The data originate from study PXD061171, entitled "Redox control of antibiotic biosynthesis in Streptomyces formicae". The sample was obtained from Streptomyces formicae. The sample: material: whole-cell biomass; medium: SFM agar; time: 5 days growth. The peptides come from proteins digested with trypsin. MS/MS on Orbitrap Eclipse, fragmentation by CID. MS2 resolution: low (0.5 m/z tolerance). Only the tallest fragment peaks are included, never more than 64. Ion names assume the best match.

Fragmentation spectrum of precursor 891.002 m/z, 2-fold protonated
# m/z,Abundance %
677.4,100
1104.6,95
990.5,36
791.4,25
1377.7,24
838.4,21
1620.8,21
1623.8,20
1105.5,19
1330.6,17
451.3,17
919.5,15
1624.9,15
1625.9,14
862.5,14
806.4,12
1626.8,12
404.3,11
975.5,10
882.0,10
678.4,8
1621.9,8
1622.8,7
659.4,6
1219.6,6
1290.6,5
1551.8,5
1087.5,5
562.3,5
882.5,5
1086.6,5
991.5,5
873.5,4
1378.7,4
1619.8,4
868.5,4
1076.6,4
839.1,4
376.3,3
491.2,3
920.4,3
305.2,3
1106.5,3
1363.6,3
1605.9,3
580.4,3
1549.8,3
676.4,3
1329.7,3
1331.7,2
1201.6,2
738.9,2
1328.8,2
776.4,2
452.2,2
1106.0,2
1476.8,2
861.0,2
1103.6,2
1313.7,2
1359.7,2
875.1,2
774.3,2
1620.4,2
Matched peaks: y1 +K(+304.21) at 451.3 | y2 +E at 580.4 | y4 +NP at 791.4 | y5 +A at 862.5 | y6 +L at 975.5 | y7 +E at 1104.6 | y8 +D at 1219.6 | y9 +A at 1290.6 | y10 +S at 1377.7 | b1 +(+304.21)-V at 404.3 | b2 +S at 491.2 | b5 +ADE at 806.4 | b6 +L at 919.5 | b7 +A at 990.5 | b10 +NPE at 1330.6 | y10-H2O at 1359.7 | b10-NH3 at 1313.7 | a1 at 376.3 | a8 at 1076.6 | y3 or b4 at 677.4 | p-H2O++ at 882.0 | y1 iso1 at 452.2 | b6 iso1 at 920.4 | b7 iso1 at 991.5 | y7 iso1 at 1105.5 | b10 iso1 at 1331.7 | y10 iso1 at 1378.7
Peptide candidates:
1) (+304.21)-VSADELANPEK(+304.21) 99%
Modifications: a TMTpro tag on the N-terminus and a TMTpro tag on K11
Theoretical neutral mass: 1779.9864 Da
Bonds covered: 9 of 10
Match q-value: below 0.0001
Taxon: Streptomyces formicae
Order not fixed by the main ion series: N8-P9